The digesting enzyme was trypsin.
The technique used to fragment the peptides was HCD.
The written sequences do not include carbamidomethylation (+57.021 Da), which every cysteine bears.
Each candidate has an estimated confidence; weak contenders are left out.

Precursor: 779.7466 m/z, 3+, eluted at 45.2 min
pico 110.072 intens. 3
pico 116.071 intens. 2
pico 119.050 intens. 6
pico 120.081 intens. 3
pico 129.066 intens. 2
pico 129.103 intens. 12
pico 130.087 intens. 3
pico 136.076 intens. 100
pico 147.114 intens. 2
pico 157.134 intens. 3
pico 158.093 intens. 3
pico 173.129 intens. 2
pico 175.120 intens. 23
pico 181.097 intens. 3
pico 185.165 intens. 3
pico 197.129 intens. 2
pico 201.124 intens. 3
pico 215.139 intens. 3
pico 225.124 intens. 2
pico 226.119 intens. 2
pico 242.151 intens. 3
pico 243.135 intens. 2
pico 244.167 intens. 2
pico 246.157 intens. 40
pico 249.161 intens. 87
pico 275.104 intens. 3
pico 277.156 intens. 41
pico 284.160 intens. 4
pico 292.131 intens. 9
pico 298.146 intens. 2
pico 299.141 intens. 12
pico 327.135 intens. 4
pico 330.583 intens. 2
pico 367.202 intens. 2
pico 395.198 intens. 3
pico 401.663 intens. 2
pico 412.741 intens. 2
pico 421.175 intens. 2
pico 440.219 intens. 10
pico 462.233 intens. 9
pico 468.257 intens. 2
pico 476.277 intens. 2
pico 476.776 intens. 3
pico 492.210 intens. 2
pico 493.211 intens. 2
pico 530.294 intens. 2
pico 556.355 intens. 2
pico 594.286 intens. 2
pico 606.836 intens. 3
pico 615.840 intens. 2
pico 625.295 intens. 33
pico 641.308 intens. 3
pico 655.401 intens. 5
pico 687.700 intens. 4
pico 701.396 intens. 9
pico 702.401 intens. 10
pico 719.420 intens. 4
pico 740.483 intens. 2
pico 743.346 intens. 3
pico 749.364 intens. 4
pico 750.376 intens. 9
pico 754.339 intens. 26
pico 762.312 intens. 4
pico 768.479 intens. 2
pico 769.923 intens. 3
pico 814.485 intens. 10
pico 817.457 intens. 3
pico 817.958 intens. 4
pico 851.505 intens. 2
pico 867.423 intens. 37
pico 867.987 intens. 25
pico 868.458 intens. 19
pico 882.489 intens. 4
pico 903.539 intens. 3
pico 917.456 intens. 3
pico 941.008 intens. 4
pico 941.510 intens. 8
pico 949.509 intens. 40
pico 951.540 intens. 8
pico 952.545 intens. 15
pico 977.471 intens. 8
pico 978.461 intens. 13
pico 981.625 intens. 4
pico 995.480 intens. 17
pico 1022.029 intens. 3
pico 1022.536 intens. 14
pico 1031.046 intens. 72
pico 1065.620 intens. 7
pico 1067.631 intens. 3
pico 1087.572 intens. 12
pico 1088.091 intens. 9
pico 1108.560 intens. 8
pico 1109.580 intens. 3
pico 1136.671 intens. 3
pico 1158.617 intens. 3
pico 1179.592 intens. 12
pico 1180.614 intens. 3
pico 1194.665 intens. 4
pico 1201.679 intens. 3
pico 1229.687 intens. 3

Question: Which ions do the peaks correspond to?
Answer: 175.12 y1, 246.16 y2, 462.23 y4, 625.30 y5, 754.34 y6, 867.42 y7, 995.48 y8, 1108.56 y9, 1179.59 y10, 817.46 y14 2+, 867.99 y15 2+, 949.51 y16 2+, 1031.05 y17 2+, 687.70 y17 3+, 277.16 b2, 440.22 b3, 917.46 b7, 158.09 y1-NH3, 977.47 y8-H2O, 978.46 y8-NH3, 941.01 y16-NH3 2+, 1022.03 y17-H2O 2+, 1022.54 y17-NH3 2+, 743.35 b6-H2O, 249.16 a2, 215.14 int. LE-CO, 225.12 int. LE-H2O, 242.15 int. IQ, 243.14 int. LE, 299.14 int. YY-CO, 327.14 int. YY, 136.08 immonium Y, 817.96 y14 2+ isotope, 941.51 y16-NH3 2+ isotope

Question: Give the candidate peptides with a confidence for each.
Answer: YLYYTGRIKAIQLEYSEAR
Confidence: 99%